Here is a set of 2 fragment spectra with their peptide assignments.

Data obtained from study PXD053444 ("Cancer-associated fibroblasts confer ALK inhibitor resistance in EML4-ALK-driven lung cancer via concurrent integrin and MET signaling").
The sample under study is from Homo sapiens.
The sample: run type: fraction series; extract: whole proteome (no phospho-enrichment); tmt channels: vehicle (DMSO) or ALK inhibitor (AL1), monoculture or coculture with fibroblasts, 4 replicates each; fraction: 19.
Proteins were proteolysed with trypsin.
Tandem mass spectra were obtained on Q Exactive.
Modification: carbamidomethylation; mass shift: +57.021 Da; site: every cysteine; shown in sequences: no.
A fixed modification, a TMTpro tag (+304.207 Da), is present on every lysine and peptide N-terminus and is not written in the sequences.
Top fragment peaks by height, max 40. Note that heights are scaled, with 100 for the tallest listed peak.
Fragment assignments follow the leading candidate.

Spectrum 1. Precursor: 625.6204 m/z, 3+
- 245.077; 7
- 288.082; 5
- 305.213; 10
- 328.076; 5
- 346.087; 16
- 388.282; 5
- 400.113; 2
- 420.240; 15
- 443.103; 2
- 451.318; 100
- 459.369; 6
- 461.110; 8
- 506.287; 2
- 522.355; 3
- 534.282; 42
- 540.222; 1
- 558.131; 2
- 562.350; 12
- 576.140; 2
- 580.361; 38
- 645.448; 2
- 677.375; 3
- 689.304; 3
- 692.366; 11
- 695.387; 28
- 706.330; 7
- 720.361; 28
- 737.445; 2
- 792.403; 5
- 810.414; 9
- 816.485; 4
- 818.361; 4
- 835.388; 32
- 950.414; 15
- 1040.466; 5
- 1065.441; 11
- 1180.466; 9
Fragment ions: 245.08 is int(DE) | 305.21 is intact tag | 346.09 is int(DDD) | 420.24 is b_1 | 451.32 is y_1 | 461.11 is int(DDDD) | 506.29 is a_2 | 534.28 is b_2 | 562.35 is y_2-18 | 580.36 is y_2 | 677.38 is y_3-18 | 692.37 is a_3 | 695.39 is y_3 | 720.36 is b_3 | 792.40 is y_4-18 | 810.41 is y_4 | 818.36 is b_4-17 | 835.39 is b_4 | 950.41 is b_5 | 1040.47 is y_6 | 1065.44 is b_6 | 1180.47 is b_7
Top candidate: DNWDDDDDEK
Estimated confidence: high, 99%
Formula: C66[13C]14H117N15[15N]4O32; Share of listed intensity explained: 89%; Observed mass: 1873.839 Da

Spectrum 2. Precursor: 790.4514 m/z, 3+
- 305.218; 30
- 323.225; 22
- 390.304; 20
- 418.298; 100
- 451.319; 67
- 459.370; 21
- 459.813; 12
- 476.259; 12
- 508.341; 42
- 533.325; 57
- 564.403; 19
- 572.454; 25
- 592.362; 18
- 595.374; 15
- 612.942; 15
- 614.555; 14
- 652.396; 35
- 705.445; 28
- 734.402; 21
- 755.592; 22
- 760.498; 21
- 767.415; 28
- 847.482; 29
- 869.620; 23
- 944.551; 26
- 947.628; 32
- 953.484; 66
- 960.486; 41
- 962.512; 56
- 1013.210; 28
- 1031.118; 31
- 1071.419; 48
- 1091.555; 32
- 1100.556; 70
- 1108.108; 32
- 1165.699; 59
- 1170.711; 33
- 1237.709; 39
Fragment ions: 390.30 is a_1 | 418.30 is b_1 | 451.32 is y_1 | 533.33 is b_2 | 564.40 is y_2 | 592.36 is a_3 | 734.40 is b_4 | 760.50 is y_4-17 | 847.48 is b_5 | 947.63 is y_6 | 962.51 is b_6 | 1091.56 is b_7 | 1165.70 is y_8
Top candidate: IDSNLDELSMGLGRLK
Estimated confidence: high, 99%
Formula: C90[13C]14H179N23[15N]4O32S; Share of listed intensity explained: 41%; Observed mass: 2368.332 Da